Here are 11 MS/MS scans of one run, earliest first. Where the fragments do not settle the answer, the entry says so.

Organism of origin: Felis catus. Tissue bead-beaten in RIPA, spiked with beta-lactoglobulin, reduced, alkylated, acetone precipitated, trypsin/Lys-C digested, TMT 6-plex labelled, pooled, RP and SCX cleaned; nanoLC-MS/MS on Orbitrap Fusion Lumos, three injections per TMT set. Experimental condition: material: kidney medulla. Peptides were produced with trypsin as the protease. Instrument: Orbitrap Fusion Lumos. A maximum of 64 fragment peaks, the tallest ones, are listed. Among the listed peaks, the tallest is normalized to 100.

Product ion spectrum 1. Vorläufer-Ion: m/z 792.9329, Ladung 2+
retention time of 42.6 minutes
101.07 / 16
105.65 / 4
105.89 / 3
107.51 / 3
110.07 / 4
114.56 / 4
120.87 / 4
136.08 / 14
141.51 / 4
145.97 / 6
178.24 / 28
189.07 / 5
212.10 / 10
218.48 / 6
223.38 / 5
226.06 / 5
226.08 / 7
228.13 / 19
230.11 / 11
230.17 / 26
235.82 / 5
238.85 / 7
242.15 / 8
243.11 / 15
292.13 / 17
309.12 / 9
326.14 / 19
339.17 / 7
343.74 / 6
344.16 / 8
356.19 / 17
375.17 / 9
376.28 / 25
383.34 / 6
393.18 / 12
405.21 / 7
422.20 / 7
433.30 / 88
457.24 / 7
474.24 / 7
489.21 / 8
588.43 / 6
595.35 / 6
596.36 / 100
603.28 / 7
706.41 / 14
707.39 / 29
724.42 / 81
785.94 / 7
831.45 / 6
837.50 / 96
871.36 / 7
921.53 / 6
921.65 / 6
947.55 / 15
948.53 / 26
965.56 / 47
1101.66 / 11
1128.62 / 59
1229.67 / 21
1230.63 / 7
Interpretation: INQTYQLQYGK[+229.1629]
Confidence: almost certain
Matched intensity: 79%
Precursor neutral mass: 1583.851 Da
Ion assignments: 596.36 y3; 837.50 y5; 433.30 y2; 724.42 y4; 1128.62 y7; 965.56 y6; 707.39 y4-NH3; 230.17 whole tag; 948.53 y6-NH3; 376.28 y1; 1229.67 y8; 326.14 int. NQT-H2O; 228.13 b2; 292.13 int. YQ; 356.19 b3; 101.07 imm Q; 243.11 int. NQ; 706.41 y4-H2O; 136.08 imm Y; 393.18 int. QTY; 230.11 int. QT; 212.10 int. QT-H2O; 375.17 int. QTY-H2O; 242.15 int. QL; 344.16 int. NQT; 405.21 int. YQL; 603.28 b5-NH3; 457.24 b4; 339.17 b3-NH3

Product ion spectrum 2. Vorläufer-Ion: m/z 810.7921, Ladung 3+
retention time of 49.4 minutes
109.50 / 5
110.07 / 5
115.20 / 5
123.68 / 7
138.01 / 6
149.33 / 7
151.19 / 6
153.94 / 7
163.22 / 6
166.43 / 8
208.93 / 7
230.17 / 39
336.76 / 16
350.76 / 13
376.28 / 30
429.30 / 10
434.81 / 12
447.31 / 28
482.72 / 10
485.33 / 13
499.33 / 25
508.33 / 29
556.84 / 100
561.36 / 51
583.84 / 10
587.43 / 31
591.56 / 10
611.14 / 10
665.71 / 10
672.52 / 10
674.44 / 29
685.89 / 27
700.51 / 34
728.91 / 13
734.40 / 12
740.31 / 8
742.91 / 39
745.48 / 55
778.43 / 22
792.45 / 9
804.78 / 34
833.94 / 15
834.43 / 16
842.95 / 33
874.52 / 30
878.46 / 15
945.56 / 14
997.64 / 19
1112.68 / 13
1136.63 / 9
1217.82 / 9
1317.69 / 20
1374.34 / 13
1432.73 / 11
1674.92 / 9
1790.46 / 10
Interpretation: [+229.1629]-K[+229.1629]LPAEN[+0.9840]GSNNAEALNAK[+229.1629] at M+1
Confidence: highly likely
Matched intensity: 74%
Precursor neutral mass: 2429.354 Da (M+1 peak)
Ion assignments: 556.84 b6^2; 745.48 y5; 561.36 y3; 230.17 whole tag; 742.91 b10^2; 804.78 precursor-NH3^3; 700.51 b2; 842.95 b12^2; 587.43 b1; 874.52 y6; 376.28 y1; 674.44 y4; 447.31 y2; 685.89 b9^2; 499.33 b5^2; 778.43 b11^2; 1317.69 y11; 997.64 b5; 834.43 b12-NH3^2; 878.46 b13^2; 833.94 b12-H2O^2; 945.56 y7; 350.76 b2^2; 734.40 b10-NH3^2; 434.81 b4^2; 1432.73 y12; 672.52 a2; 429.30 y2-H2O

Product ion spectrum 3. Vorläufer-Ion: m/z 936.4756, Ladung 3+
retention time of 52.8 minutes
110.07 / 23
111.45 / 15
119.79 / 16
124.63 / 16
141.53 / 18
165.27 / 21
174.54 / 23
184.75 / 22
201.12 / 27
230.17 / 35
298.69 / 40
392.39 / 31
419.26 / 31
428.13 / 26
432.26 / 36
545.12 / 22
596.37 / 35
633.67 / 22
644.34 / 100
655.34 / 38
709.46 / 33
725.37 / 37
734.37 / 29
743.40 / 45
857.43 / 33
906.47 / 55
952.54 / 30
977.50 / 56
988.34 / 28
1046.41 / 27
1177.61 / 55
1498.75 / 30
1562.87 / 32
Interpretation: K[+229.1629]THIQDNQDGTYTVAYVPDVTGR
Confidence: about even
Also possible: [+229.1629]-KTHIQDNQDGTYTVAYVPDVTGR [about even]
The site of the modification is ambiguous.
Precursor neutral mass: 2806.405 Da
Ion assignments under the best match: 644.34 y6; 977.50 y9; 1177.61 y11; 906.47 y8; 743.40 y7; 298.69 b3^2; 655.34 b9^2; 725.37 b11-H2O^2; 432.26 y4; 230.17 whole tag; 596.37 b3; 709.46 b4; 857.43 b13-H2O^2; 419.26 b5^2; 1498.75 y14; 952.54 b6; 734.37 b11^2; 201.12 int. TV; 110.07 imm H

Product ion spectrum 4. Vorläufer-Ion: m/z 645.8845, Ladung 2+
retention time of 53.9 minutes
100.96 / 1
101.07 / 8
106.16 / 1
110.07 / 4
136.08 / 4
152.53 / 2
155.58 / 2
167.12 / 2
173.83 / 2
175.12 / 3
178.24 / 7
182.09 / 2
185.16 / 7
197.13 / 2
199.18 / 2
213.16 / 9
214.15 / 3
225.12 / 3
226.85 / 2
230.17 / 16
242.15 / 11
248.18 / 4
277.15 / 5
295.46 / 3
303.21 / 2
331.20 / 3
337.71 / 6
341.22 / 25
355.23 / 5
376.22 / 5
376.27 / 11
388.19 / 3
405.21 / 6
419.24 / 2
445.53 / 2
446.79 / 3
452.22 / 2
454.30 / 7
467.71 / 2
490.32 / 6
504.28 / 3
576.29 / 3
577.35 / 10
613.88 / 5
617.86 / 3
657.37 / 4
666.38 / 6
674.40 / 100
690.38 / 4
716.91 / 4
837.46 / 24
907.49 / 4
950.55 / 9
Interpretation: VLQLYPSNK[+229.1629]
Confidence: almost certain
Matched intensity: 75%
Precursor neutral mass: 1289.754 Da
Ion assignments: 674.40 y4; 341.22 b3; 837.46 y5; 230.17 whole tag; 242.15 int. LQ; 376.27 y1; 577.35 y3; 213.16 b2; 950.55 y6; 101.07 imm Q; 185.16 a2; 454.30 b4; 490.32 y2; 405.21 int. QLY; 337.71 y4^2; 277.15 int. LY; 355.23 int. LQL; 136.08 imm Y; 657.37 y4-NH3; 214.15 int. LQ-CO; 419.24 y5^2

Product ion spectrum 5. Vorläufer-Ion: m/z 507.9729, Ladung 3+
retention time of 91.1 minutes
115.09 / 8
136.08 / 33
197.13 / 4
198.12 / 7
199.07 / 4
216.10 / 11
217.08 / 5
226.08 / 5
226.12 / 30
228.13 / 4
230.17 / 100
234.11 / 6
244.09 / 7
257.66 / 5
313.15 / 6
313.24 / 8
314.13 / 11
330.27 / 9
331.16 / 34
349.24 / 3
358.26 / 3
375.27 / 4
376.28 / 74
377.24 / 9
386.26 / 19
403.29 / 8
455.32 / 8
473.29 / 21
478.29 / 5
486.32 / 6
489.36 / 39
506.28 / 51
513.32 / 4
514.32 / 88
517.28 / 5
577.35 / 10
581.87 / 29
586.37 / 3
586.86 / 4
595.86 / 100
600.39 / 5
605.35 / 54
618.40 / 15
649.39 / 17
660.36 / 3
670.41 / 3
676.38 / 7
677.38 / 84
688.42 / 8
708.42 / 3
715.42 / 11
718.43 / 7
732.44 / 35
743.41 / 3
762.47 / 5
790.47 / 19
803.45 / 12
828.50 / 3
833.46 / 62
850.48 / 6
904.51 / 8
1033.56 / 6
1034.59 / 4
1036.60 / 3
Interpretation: K[+229.1629]QTPSDFLK[+229.1629]
Confidence: about even
Precursor neutral mass: 1520.897 Da
Ion assignments: 230.17 whole tag; 376.28 y1; 489.36 y2; 330.27 a1; 486.32 b2; 517.28 b7^2; 358.26 y1-H2O

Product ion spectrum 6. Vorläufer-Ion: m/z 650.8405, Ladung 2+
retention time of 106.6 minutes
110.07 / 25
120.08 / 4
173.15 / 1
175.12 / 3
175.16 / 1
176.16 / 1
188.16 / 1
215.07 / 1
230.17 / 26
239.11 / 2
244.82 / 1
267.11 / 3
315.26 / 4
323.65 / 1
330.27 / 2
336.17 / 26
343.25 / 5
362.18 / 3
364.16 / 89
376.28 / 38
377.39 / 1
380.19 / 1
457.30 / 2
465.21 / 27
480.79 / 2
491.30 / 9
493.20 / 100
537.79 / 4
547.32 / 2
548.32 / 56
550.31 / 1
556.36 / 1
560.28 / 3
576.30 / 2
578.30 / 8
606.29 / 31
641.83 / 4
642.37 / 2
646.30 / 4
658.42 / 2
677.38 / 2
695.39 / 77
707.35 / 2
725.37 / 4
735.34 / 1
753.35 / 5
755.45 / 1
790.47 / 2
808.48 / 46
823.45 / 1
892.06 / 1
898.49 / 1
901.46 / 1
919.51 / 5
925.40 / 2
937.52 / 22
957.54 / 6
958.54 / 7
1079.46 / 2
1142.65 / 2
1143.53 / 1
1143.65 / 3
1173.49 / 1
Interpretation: no reliable match
Precursor neutral mass: 1299.666 Da

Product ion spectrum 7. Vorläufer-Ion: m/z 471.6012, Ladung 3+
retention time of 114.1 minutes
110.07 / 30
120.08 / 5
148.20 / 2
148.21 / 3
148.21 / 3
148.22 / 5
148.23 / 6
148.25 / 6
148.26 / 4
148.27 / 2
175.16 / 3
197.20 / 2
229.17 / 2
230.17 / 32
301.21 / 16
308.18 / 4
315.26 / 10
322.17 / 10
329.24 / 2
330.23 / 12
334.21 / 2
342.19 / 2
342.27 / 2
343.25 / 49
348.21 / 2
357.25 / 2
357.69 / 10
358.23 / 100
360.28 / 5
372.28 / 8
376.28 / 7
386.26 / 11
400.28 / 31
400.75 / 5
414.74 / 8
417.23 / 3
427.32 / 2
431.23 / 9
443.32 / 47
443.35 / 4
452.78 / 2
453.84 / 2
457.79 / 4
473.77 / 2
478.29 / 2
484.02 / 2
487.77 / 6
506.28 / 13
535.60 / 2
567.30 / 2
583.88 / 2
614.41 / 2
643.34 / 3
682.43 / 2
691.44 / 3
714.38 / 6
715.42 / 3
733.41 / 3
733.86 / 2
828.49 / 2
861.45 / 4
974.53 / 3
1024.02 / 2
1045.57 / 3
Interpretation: [+229.1629]-FEHAFLAHVI
Confidence: highly likely
Matched intensity: 25%
Precursor neutral mass: 1411.782 Da
Cleavage: one end was not made by the enzyme
Ion assignments: 230.17 whole tag; 110.07 imm H; 506.28 b2; 357.69 b4^2; 322.17 b3^2; 431.23 b5^2; 487.77 b6^2; 714.38 b4; 120.08 imm F; 861.45 b5; 1045.57 b7; 974.53 b6; 643.34 b3; 478.29 a2

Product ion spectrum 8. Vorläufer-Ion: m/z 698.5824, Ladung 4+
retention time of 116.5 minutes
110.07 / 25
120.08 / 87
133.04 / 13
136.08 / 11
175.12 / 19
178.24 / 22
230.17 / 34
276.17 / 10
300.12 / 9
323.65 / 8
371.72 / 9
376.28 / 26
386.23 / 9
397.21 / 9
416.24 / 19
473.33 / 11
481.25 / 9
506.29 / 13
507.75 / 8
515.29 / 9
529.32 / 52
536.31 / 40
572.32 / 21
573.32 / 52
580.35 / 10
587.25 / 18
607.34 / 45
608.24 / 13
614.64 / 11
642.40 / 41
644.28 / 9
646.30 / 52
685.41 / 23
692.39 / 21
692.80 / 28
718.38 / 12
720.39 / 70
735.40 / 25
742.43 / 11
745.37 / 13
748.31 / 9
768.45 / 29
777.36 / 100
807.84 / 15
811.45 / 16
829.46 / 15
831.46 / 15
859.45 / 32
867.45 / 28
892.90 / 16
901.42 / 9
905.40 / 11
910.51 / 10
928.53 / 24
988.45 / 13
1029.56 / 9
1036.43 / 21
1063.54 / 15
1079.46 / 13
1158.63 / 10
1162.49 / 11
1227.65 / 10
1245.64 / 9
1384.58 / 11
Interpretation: [+229.1629]-GELLGC[+57.0215]FGLTEPNHGSDPGSMETR at M+1
Confidence: almost certain
Matched intensity: 45%
Precursor neutral mass: 2790.300 Da (M+1 peak)
Ion assignments: 777.36 y7; 120.08 imm F; 529.32 b3; 642.40 b4; 230.17 whole tag; 859.45 b6; 692.80 y13^2; 110.07 imm H; 1036.43 y10; 416.24 b2; 175.12 y1; 587.25 y11^2; 892.90 y17^2; 1063.54 b8; 807.84 y15^2; 831.46 a6; 133.04 imm C(cam); 608.24 int. PNHGSD; 1384.58 y13; 1158.63 b9-H2O; 276.17 y2; 300.12 int. SDP; 644.28 y12^2; 748.31 y14-H2O^2

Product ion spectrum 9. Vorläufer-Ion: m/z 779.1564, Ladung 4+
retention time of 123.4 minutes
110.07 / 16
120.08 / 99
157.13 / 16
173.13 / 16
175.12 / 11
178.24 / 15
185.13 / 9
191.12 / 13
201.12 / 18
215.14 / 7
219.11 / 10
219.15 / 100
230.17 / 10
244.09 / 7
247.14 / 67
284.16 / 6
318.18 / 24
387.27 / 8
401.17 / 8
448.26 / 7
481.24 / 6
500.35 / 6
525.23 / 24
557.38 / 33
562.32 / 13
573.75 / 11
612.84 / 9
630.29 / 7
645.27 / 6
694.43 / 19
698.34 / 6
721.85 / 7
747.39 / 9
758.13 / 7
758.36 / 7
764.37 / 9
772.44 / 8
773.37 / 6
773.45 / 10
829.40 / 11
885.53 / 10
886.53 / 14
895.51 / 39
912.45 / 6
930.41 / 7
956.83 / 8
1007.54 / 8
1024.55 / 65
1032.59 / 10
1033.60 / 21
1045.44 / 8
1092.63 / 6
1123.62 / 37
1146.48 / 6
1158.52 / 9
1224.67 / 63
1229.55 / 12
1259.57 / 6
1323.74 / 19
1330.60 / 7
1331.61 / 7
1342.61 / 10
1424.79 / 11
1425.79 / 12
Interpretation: VFALDQNMRPSTDTLTVTVENSHGLLVR
Confidence: highly likely
Matched intensity: 70%
Precursor neutral mass: 3112.596 Da
Ion assignments: 219.15 a2; 120.08 imm F; 247.14 b2; 1024.55 y9; 1224.67 y11; 895.51 y8; 1123.62 y10; 557.38 y5; 318.18 b3; 1323.74 y12; 694.43 y6; 201.12 int. TV; 157.13 int. AL-CO; 110.07 imm H; 173.13 int. TV-CO; 562.32 y10^2; 191.12 int. FA-CO; 1425.79 y13 M+1; 175.12 y1; 1424.79 y13; 219.11 int. FA; 185.13 int. AL; 612.84 y11^2; 401.17 int. PSTD; 387.27 y3; 215.14 int. TL; 448.26 y8^2; 244.09 int. DQ; 500.35 y4

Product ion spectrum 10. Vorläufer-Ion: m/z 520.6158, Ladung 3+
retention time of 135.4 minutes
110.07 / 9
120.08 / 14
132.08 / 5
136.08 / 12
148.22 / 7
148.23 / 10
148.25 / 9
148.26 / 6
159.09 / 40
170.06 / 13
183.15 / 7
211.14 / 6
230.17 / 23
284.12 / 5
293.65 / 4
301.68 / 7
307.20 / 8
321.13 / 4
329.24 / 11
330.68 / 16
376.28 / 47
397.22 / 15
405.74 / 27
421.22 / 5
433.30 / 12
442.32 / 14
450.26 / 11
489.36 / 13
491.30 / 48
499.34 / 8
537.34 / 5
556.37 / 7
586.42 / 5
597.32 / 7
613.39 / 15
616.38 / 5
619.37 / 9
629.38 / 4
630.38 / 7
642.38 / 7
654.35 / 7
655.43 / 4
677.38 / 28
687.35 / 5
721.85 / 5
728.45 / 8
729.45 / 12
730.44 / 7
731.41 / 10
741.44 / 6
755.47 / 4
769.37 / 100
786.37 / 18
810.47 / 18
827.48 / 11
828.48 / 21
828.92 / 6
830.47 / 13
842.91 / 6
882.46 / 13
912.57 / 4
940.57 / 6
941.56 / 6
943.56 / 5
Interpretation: [+229.1629]-GYFGDIWDK[+229.1629] at M+1
Confidence: almost certain
Matched intensity: 45%
Precursor neutral mass: 1558.826 Da (M+1 peak)
Ion assignments: 769.37 b5; 491.30 y2; 376.28 y1; 159.09 imm W; 677.38 y3; 230.17 whole tag; 330.68 y3-NH3^2; 120.08 imm F; 882.46 b6; 136.08 imm Y; 450.26 b2; 597.32 b3; 654.35 b4

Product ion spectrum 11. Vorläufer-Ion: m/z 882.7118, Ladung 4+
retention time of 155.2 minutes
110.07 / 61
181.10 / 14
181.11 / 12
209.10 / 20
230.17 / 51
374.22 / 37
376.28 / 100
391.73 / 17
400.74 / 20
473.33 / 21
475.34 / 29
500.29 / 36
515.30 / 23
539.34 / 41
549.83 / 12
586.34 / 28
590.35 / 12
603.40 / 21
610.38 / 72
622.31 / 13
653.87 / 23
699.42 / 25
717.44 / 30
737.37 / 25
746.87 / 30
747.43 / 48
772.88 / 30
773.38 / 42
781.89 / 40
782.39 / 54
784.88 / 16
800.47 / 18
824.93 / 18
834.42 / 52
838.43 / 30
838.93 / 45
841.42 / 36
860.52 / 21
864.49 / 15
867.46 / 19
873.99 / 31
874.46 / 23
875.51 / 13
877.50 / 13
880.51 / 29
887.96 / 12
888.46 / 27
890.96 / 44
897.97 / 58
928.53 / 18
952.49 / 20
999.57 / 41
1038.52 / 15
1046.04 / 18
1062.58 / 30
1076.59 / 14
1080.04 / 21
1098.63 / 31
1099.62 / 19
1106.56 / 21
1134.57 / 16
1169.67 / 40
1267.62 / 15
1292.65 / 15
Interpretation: [+229.1629]-LEQEFTEHFTAIVQGDTLEDIYNQVK[+229.1629] at M+2
Confidence: highly likely
Matched intensity: 37%
Precursor neutral mass: 3526.818 Da (M+2 peak)
Ion assignments: 376.28 y1; 110.07 imm H; 782.39 b11^2 M+1; 230.17 whole tag; 838.93 b12^2 M+1; 773.38 b11-H2O^2 M+1; 781.89 b11^2; 772.88 b11-H2O^2; 717.44 y4; 838.43 b12^2; 880.51 y5; 475.34 y2; 888.46 b13^2 M+1; 737.37 b10-H2O^2; 1106.56 b7; 603.40 y3; 867.46 y13-H2O^2; 622.31 b8^2; 887.96 b13^2